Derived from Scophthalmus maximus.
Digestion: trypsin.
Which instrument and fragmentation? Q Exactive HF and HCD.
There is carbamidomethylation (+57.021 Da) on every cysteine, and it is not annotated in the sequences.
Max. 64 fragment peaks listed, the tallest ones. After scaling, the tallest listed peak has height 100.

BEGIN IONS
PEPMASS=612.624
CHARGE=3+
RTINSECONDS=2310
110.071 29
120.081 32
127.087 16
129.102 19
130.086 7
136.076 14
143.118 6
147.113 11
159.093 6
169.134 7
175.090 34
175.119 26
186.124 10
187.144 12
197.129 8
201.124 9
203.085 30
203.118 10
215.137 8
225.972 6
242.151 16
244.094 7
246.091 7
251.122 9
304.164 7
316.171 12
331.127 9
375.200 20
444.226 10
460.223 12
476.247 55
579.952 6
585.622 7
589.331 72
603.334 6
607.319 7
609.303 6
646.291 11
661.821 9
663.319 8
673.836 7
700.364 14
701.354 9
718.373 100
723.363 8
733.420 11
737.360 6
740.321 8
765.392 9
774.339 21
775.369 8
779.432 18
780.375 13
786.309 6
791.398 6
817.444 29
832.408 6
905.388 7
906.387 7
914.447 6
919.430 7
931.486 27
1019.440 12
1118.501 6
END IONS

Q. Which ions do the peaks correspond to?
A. 175.12 -> y1 +R; 304.16 -> y2 +E; 375.20 -> y3 +A; 476.25 -> y4 +T; 589.33 -> y5 +L; 718.37 -> y6 +E; 817.44 -> y7 +V; 931.49 -> y8 +N; 203.09 -> b2 +AM; 316.17 -> b3 +L; 444.23 -> b4 +Q; 646.29 -> b6 +SD; 774.34 -> b7 +Q; 905.39 -> b8 +M; 1019.44 -> b9 +N; 1118.50 -> b10 +V; 700.36 -> y6-H2O; 701.35 -> y6-NH3; 175.09 -> a2; 187.14 -> int. LT-CO; 197.13 -> int. LT-H2O; 215.14 -> int. LT; 242.15 -> int. LQ; 244.09 -> int. DQ; 246.09 -> int. MN; 331.13 -> int. QSD; 460.22 -> int. MLQS; 906.39 -> b8 isotope

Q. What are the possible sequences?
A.
1. AMLQSDQMNVELTAER (99%)

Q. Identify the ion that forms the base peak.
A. m/z: 718.373 | Ion: y6 | Description: the last 6 residues (ELTAER), charge 1+

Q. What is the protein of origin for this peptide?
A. Myosin-9 (F2P81_014639, A0A2U9CRP2), residues 1751 to 1766 (shared; other genes: 1).

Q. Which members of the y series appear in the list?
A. y1, y2, y3, y4, y5, y6, y7 and y8.